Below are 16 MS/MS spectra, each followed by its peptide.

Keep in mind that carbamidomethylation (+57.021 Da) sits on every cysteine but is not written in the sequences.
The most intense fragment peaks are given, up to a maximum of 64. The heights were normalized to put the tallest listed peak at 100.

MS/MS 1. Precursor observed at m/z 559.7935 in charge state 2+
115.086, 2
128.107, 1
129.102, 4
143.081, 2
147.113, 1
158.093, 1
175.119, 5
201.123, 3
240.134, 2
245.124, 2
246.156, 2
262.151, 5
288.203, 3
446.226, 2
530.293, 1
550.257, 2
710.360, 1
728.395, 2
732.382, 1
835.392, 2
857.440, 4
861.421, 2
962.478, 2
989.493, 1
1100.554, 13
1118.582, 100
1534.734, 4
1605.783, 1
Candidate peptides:
  RVTELEESR [strong, 90%]
Calculated mass: 1117.5728 Da
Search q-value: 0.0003
Neutral mass: 1117.572 Da
Peak annotations:
158.093	y1-NH3
175.119	y1
245.124	y2-NH3
262.151	y2
728.395	b6
857.440	b7
962.478	y8
1118.582	parent

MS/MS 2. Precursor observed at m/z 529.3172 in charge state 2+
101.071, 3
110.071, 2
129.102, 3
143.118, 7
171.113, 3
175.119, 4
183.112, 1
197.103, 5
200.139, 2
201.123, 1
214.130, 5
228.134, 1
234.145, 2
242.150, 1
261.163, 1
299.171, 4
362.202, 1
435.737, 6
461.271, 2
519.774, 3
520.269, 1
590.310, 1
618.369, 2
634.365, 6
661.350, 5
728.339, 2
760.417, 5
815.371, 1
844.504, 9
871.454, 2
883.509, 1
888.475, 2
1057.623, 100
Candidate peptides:
  GRPLPPPPAR [very strong, 99%]
Calculated mass: 1056.6192 Da
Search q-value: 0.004
Neutral mass: 1056.620 Da
Peak annotations:
175.119	y1
197.103	b2-NH3
214.130	b2
261.163	b5 2+
618.369	b6
634.365	y6
844.504	y8
883.509	b9
1057.623	parent

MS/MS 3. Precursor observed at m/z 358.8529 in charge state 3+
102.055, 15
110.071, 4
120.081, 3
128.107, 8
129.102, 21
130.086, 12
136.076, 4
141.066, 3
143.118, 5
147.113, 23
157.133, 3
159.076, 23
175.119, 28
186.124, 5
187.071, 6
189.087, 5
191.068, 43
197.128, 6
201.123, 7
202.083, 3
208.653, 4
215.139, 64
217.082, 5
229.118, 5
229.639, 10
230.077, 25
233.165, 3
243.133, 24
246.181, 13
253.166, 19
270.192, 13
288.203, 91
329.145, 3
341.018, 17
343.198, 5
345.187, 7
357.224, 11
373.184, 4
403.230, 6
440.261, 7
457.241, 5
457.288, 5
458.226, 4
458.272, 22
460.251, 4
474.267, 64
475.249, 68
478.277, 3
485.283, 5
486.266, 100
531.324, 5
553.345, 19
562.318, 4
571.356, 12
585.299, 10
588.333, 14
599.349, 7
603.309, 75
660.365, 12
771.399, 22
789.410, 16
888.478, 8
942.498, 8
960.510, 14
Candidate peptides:
  DAVEEDLKR [strong, 85%]
  DAVEEDKLR [very weak, 5%]
Calculated mass: 1073.5353 Da
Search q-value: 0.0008
Neutral mass: 1073.537 Da
Peak annotations for the first candidate:
102.055	immonium E
159.076	a2
175.119	y1
187.071	b2
208.653	y3 2+
531.324	y4
660.365	y5
771.399	y6-H2O
789.410	y6
888.478	y7

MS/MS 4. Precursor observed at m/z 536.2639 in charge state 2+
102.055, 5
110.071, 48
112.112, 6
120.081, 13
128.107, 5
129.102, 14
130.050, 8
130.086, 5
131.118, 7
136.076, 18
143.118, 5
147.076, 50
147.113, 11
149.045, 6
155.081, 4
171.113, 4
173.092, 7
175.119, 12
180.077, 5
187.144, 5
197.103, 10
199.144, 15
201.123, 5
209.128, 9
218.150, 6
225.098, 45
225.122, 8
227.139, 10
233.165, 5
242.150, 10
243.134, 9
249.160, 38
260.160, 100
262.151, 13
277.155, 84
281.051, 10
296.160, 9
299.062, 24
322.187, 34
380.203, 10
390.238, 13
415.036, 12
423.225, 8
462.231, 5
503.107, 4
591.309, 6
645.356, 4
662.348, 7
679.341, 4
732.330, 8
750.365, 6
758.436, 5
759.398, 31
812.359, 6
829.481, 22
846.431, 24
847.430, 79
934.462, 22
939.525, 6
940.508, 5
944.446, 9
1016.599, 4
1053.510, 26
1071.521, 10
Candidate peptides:
  HSPALEDFR [very strong, 99%]
Calculated mass: 1070.5145 Da
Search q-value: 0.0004
Neutral mass: 1070.513 Da
Peak annotations:
102.055	immonium E
110.071	immonium H
120.081	immonium F
175.119	y1
197.103	a2
225.098	b2
322.187	y2
679.341	y5
732.330	b7-H2O
847.430	y7
934.462	y8
1071.521	parent

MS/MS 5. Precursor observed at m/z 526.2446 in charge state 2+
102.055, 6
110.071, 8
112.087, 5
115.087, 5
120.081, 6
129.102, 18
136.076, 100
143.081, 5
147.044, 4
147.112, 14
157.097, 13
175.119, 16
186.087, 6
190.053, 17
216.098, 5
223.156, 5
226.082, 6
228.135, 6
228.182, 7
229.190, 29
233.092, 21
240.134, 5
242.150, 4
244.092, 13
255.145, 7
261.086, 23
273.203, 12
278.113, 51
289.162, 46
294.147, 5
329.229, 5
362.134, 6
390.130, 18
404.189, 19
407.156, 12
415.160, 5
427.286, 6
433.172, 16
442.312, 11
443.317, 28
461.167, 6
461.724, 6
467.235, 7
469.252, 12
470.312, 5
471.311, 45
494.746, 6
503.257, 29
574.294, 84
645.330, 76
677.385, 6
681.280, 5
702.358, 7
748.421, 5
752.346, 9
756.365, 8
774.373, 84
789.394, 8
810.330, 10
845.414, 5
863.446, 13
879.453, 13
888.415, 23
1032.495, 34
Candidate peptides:
  YNEAAVDNR [very strong, 99%]
Calculated mass: 1050.4730 Da
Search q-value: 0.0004
Neutral mass: 1050.475 Da
Peak annotations:
102.055	immonium E
112.087	immonium R-NH3
115.087	internal-AA-CO
136.076	immonium Y
143.081	internal-AA
175.119	y1
216.098	internal-NE-CO
226.082	internal-NE-H2O
242.150	internal-AAV
244.092	internal-NE
261.086	b2-NH3
278.113	b2
289.162	y2
390.130	b3-NH3
404.189	y3
407.156	b3
461.167	b4-NH3
503.257	y4
574.294	y5
645.330	y6
756.365	y7-H2O
774.373	y7
888.415	y8

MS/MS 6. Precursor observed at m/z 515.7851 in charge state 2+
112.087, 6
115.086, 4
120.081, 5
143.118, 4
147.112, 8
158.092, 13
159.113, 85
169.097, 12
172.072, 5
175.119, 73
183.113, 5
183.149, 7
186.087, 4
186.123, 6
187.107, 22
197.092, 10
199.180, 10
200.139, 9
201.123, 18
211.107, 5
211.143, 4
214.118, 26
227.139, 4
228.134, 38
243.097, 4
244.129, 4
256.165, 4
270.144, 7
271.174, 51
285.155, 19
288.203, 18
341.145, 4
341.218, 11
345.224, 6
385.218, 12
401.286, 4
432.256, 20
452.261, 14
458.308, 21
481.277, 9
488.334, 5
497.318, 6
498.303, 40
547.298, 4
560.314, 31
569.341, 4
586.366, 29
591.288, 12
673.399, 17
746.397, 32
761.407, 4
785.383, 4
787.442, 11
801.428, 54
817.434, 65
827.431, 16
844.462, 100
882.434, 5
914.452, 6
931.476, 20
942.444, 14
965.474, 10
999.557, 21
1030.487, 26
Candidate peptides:
  SVGNLQSGLR [very strong, 99%]
Calculated mass: 1029.5567 Da
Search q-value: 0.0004
Neutral mass: 1029.556 Da
Peak annotations:
112.087	immonium R-NH3
158.092	y1-NH3
159.113	a2
169.097	b2-H2O
172.072	internal-GN
175.119	y1
187.107	b2
200.139	internal-NL-CO
228.134	internal-NL
244.129	b3
271.174	y2-NH3
285.155	internal-GNL
288.203	y2
341.145	b4-NH3
345.224	y3
385.218	y7-H2O 2+
432.256	y4
560.314	y5
673.399	y6
787.442	y7
827.431	y8-NH3
844.462	y8

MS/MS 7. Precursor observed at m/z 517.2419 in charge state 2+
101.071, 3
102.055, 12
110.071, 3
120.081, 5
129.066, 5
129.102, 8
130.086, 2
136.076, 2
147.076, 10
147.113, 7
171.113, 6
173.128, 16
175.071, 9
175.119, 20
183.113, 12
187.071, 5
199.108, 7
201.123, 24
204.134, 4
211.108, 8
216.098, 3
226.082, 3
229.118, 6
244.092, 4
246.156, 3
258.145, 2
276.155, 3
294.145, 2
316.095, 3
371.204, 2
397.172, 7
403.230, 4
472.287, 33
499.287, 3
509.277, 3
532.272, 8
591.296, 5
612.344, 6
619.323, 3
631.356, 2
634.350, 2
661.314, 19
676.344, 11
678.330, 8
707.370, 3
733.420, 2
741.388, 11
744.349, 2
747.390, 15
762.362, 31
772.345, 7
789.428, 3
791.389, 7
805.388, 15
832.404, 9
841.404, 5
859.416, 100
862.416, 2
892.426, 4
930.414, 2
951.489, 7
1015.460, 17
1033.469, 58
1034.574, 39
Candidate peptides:
  SSPTEELDR [very strong, 99%]
Calculated mass: 1032.4724 Da
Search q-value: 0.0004
Neutral mass: 1032.469 Da
Peak annotations:
102.055	immonium E
147.076	a2
175.071	b2
175.119	y1
403.230	y3
532.272	y4
661.314	y5
762.362	y6
841.404	y7-H2O
859.416	y7

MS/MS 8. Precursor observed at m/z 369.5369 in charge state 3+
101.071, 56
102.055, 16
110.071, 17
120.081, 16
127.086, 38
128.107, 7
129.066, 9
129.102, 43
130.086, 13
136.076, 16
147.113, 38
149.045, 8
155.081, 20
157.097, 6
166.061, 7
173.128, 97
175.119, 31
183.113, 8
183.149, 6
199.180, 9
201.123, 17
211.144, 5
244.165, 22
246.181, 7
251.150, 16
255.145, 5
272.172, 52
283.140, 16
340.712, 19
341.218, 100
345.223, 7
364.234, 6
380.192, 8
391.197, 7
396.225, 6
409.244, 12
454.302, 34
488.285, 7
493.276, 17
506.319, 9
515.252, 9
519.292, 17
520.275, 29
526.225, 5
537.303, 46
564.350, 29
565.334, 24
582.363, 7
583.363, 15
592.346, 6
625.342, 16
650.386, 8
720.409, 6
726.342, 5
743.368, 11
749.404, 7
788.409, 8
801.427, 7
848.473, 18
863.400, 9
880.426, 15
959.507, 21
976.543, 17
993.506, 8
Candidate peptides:
  LIHEVNEPR [very strong, 99%]
Calculated mass: 1105.5880 Da
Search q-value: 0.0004
Neutral mass: 1105.589 Da
Peak annotations:
102.055	immonium E
110.071	immonium H
175.119	y1
199.180	a2
255.145	y2-NH3
272.172	y2
364.234	b3
493.276	b4
515.252	y4
564.350	a5
592.346	b5
726.342	y6-NH3
743.368	y6
863.400	y7-NH3
880.426	y7
993.506	y8

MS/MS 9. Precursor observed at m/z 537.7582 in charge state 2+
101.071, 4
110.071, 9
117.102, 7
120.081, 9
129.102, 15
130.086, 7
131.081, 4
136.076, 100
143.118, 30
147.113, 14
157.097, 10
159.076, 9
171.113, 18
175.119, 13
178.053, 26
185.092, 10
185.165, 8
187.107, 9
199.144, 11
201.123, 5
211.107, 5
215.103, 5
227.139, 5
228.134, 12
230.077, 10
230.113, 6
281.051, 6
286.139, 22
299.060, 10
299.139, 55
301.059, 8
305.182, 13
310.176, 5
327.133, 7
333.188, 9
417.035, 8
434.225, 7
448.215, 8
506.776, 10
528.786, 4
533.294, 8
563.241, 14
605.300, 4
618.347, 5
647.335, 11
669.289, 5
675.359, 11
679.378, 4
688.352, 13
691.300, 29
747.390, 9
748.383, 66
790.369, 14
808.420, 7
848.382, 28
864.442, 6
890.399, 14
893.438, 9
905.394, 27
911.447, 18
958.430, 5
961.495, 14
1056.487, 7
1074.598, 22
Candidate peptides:
  YYTNVETGK [very strong, 99%]
Calculated mass: 1073.5029 Da
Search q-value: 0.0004
Neutral mass: 1073.502 Da
Peak annotations:
129.102	y1-H2O
130.086	y1-NH3
136.076	immonium Y
147.113	y1
187.107	y2-NH3
299.139	a2
305.182	y3
327.133	b2
434.225	y4
533.294	y5
647.335	y6
748.383	y7
893.438	y8-H2O
911.447	y8

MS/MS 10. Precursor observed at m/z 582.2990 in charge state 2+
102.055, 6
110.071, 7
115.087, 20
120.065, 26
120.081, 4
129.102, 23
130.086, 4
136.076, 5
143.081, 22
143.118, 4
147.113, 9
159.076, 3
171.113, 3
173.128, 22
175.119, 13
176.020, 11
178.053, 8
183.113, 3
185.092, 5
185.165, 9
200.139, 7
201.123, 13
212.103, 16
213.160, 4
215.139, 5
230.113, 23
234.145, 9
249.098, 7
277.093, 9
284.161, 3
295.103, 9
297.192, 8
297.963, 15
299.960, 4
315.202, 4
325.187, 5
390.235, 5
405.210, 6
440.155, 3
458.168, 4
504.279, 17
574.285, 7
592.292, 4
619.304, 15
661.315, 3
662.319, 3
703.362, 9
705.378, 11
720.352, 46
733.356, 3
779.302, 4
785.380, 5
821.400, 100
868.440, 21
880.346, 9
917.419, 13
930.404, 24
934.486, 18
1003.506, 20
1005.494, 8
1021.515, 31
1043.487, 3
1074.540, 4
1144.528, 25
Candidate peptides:
  AASLTTDVTER [very strong, 99%]
Calculated mass: 1162.5830 Da
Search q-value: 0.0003
Neutral mass: 1162.583 Da
Peak annotations:
102.055	immonium E
115.087	a2
143.081	b2
159.076	internal-AS
173.128	internal-SL-CO
175.119	y1
183.113	internal-SL-H2O
201.123	internal-SL
212.103	b3-H2O
215.139	internal-LT
230.113	b3
325.187	b4-H2O
405.210	y3
504.279	y4
619.304	y5
720.352	y6
821.400	y7
934.486	y8
1003.506	y9-H2O
1021.515	y9
1074.540	y10-H2O

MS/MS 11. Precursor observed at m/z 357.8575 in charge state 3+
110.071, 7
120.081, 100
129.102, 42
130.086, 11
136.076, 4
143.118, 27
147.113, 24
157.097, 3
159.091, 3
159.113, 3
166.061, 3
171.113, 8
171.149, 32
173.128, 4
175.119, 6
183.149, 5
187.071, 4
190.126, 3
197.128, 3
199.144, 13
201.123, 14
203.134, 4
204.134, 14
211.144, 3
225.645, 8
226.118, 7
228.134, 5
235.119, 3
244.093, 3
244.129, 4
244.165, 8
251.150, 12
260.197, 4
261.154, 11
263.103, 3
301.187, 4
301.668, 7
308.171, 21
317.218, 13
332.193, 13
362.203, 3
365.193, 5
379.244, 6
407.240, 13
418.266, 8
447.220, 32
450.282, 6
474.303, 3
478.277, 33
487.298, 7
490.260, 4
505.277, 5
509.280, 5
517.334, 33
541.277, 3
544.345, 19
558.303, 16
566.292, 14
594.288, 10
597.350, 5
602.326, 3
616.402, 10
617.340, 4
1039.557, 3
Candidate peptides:
  LHGVAFDANK [very strong, 99%]
Calculated mass: 1070.5509 Da
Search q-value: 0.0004
Neutral mass: 1070.551 Da
Peak annotations:
110.071	immonium H
120.081	immonium F
129.102	y1-H2O
130.086	y1-NH3
143.118	internal-VA-CO
147.113	y1
157.097	internal-GV
171.113	internal-VA
187.071	internal-DA
228.134	internal-GVA
244.129	y2-NH3
251.150	b2
261.154	y2
263.103	internal-FD
308.171	b3
332.193	y3
365.193	internal-HGVA
379.244	a4
407.240	b4
447.220	y4
450.282	a5
478.277	b5
594.288	y5

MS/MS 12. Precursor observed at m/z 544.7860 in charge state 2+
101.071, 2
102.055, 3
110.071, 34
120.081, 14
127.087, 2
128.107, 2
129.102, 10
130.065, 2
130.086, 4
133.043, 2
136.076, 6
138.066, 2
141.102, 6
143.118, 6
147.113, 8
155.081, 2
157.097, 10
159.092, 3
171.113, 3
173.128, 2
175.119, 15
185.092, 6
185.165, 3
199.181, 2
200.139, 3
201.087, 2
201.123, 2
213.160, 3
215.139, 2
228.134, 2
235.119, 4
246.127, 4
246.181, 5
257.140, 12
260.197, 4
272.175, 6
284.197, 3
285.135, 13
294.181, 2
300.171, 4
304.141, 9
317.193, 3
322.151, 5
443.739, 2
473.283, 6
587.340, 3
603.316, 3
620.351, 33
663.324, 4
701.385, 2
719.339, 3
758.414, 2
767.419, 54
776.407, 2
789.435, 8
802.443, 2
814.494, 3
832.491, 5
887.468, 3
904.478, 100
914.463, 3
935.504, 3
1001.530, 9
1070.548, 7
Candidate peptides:
  SPHFFNAIR [very strong, 99%]
Calculated mass: 1087.5563 Da
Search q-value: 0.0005
Neutral mass: 1087.557 Da
Peak annotations:
110.071	immonium H
120.081	immonium F
157.097	a2
175.119	y1
185.092	b2
235.119	internal-PH
257.140	internal-HF-CO
285.135	internal-HF
304.141	b3-H2O
322.151	b3
473.283	y4
620.351	y5
767.419	y6
904.478	y7
1001.530	y8

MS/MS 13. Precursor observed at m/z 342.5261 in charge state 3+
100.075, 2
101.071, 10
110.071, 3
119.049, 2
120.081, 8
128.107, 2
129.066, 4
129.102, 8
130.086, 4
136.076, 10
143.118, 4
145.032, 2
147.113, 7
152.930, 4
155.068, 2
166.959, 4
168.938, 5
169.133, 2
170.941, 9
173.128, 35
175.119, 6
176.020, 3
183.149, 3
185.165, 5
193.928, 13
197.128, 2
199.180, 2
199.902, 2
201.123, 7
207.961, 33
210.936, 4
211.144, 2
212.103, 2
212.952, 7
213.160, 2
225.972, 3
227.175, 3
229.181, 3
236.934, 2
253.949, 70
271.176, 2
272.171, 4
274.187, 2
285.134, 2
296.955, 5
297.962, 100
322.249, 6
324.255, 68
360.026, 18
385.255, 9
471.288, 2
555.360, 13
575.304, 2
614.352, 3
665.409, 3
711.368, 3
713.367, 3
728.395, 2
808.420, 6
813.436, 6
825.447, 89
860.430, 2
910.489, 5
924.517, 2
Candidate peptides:
  TVPNWRPR [very strong, 99%]
Calculated mass: 1024.5566 Da
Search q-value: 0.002
Neutral mass: 1024.556 Da
Peak annotations:
173.128	a2
175.119	y1
201.123	b2
272.171	y2
614.352	y4
711.368	y5-NH3
728.395	y5
808.420	y6-NH3
825.447	y6
924.517	y7

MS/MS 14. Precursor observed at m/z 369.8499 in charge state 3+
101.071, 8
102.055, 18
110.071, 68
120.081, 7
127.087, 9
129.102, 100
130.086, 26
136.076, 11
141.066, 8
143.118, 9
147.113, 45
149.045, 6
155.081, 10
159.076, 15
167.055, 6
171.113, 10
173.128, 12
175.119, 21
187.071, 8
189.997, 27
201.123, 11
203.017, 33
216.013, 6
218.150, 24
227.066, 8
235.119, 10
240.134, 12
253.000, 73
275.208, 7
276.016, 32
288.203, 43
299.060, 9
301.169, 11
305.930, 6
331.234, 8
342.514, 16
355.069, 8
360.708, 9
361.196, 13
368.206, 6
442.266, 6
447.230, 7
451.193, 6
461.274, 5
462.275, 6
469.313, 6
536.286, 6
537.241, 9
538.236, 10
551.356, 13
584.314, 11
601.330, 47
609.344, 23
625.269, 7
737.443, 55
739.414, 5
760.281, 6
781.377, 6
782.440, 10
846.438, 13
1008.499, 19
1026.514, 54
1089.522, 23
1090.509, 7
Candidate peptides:
  QDEKM[+15.9949]ELAK [strong, 90%]
Calculated mass: 1106.5278 Da
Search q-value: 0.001
Neutral mass: 1106.528 Da
Peak annotations:
101.071	a1
102.055	immonium E
129.102	y1-H2O
130.086	y1-NH3
147.113	y1
201.123	y2-NH3
218.150	y2
227.066	b2-NH3
331.234	y3
368.206	y6 2+
442.266	y4-H2O
760.281	b6-NH3
846.438	y7-H2O

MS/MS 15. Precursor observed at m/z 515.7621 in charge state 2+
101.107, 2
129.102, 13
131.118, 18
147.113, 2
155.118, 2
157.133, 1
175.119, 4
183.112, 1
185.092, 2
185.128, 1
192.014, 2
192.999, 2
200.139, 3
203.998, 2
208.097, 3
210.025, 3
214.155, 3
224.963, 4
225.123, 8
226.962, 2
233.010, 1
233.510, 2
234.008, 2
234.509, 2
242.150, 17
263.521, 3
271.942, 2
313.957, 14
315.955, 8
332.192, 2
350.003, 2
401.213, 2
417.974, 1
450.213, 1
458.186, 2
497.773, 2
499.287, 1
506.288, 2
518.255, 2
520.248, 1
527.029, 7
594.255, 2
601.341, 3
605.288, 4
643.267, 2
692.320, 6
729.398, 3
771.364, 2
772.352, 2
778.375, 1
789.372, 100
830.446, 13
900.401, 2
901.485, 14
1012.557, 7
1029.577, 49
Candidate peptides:
  LQPSSGEGQK [very strong, 99%]
Calculated mass: 1029.5091 Da
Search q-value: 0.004
Neutral mass: 1029.510 Da
Peak annotations:
101.107	immonium K
129.102	y1-H2O
147.113	y1
185.092	internal-PS
214.155	a2
225.123	b2-NH3
242.150	b2
332.192	y3
450.213	y9-H2O 2+
458.186	internal-PSSGE
518.255	y5
605.288	y6
692.320	y7
771.364	y8-H2O
772.352	y8-NH3
789.372	y8
900.401	y9-NH3

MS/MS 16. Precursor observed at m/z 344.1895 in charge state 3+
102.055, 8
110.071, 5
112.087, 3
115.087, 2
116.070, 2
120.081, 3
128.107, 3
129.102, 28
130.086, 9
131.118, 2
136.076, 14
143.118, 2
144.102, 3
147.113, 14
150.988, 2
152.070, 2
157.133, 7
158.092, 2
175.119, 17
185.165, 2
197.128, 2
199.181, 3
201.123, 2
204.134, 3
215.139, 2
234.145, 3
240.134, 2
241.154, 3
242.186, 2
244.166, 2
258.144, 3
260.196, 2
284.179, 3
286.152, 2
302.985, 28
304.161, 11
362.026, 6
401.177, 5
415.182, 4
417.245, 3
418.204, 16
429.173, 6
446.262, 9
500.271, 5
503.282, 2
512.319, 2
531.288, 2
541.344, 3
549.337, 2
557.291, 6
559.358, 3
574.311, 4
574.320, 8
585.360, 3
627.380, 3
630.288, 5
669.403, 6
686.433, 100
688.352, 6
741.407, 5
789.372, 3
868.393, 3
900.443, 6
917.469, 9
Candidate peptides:
  LKEELNER [very strong, 99%]
Calculated mass: 1029.5455 Da
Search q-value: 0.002
Neutral mass: 1029.547 Da
Peak annotations:
102.055	immonium E
112.087	immonium R-NH3
158.092	y1-NH3
175.119	y1
242.186	b2
286.152	y2-H2O
304.161	y2
401.177	y3-NH3
418.204	y3
500.271	b4
531.288	y4
789.372	y6
900.443	y7-NH3
917.469	y7

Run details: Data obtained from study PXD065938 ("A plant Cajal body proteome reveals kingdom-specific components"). This sample is of Nicotiana benthamiana origin. The sample was digested using trypsin. Where isotope peaks gave a fragment's charge, it was converted to its singly charged m/z.